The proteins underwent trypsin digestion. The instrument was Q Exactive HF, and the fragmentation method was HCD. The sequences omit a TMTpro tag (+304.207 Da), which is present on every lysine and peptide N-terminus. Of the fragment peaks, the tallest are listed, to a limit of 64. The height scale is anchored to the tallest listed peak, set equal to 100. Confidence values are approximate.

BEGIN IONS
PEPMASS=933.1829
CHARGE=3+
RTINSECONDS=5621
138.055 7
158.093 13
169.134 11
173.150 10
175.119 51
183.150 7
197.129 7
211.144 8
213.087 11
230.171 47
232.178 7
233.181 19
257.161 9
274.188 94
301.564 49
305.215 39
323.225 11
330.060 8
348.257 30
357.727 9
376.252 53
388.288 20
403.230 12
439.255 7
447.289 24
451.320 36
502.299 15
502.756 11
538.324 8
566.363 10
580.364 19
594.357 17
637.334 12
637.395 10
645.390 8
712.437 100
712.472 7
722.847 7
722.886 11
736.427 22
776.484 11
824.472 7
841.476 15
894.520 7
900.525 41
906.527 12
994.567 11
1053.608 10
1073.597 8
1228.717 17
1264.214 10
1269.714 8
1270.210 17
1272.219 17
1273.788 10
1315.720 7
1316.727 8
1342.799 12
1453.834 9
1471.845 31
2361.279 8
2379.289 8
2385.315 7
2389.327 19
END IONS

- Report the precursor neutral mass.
  Applying (m/z − 1.00728) × 3 yields 2796.527 Da.

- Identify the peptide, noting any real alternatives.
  {"AAFSKDES(+79.97)KEPIVEVR": 0.99}

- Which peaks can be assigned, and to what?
  158.093  y1-NH3
175.119  y1
183.150  int. PI-CO
211.144  int. PI
257.161  y2-NH3
274.188  y2
305.215  intact tag
348.257  a1
376.252  b1
403.230  y3
439.255  int. EPIV
447.289  b2
502.299  y4
538.324  int. PIVEV
566.363  a3
594.357  b3
637.395  y8 2+
712.437  y6
736.427  y10-H3PO4 2+
841.476  y7
900.525  precursor-H3PO4 3+
994.567  b10-H3PO4 2+
1053.608  y13-H3PO4 2+
1228.717  b6
1273.788  y8
1342.799  y9-H3PO4
1471.845  y10-H3PO4